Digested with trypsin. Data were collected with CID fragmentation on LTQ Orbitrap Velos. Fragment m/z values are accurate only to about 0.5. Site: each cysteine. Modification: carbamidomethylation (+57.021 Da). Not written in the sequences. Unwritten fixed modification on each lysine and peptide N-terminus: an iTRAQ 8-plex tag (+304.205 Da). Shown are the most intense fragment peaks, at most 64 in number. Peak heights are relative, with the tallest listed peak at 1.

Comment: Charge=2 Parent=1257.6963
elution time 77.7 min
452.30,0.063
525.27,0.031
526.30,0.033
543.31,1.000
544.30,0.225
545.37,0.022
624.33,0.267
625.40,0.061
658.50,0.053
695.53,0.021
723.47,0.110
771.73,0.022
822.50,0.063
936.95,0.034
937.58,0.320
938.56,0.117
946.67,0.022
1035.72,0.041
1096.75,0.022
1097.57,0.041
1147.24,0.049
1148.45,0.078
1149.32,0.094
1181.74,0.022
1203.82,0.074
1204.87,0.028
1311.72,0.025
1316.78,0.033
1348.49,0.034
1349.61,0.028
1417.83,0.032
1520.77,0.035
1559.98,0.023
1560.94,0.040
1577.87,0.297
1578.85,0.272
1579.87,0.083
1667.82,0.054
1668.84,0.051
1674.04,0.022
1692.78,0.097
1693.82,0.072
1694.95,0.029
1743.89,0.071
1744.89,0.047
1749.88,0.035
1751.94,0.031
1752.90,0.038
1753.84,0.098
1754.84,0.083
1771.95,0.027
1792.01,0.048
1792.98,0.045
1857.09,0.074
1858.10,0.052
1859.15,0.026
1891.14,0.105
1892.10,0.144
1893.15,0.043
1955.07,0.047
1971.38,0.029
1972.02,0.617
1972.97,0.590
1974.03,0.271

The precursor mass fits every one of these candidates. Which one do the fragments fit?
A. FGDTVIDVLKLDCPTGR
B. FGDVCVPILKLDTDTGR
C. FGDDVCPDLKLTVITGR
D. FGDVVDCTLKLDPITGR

D fits best.

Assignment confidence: 0.99
Matched peaks: 452.30 = b1, 525.27 = y5-H2O, 526.30 = y5-NH3, 543.31 = y5, 544.30 = y5 iso1, 624.33 = b3, 625.40 = b3 iso1, 658.50 = y6, 695.53 = a4, 723.47 = b4, 822.50 = b5, 937.58 = b6, 938.56 = b6 iso1, 1097.57 = b7, 1203.82 = y8, 1204.87 = y8 iso1, 1311.72 = b9, 1316.78 = y9, 1417.83 = y10, 1559.98 = y11-H2O, 1560.94 = y11-NH3, 1577.87 = y11, 1578.85 = y11 iso1, 1692.78 = y12, 1693.82 = y12 iso1, 1743.89 = b10, 1744.89 = b10 iso1, 1792.01 = y13, 1792.98 = y13 iso1, 1857.09 = b11, 1858.10 = b11 iso1, 1891.14 = y14, 1892.10 = y14 iso1, 1955.07 = b12-NH3, 1972.02 = b12, 1972.97 = b12 iso1